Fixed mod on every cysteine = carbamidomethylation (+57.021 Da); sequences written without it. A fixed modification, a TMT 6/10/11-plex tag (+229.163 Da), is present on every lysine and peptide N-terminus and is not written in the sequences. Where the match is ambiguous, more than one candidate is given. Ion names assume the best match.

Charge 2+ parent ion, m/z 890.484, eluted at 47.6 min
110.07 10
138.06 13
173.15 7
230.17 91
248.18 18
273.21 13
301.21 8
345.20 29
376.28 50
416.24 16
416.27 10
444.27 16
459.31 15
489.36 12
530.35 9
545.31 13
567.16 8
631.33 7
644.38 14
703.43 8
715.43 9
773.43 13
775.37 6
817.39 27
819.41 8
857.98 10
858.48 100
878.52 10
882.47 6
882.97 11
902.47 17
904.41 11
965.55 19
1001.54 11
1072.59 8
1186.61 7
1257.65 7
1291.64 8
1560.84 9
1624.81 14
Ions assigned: 230.17 intact tag, 345.20 b1, 376.28 y1, 416.27 a2, 444.27 b2, 459.31 y2-64, 530.35 y3-64, 545.31 b3, 644.38 b4, 715.43 y5-64, 773.43 b5, 858.48 parent-64(2+), 902.47 b6, 1001.54 b7, 1072.59 y8-64, 1186.61 b9, 1257.65 b10
Top hit: DVTVEEVNAAM[Oxidation]K, 0.99
Mods: oxidation on M11
Calculated mass: 1778.9490 Da
Bond coverage: 10 of 11
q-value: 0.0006
Order not shown by the fragments: N8-A9

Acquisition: The protein sample was treated with trypsin for digestion. The mass spectrometer used was Q Exactive, with HCD as the fragmentation method.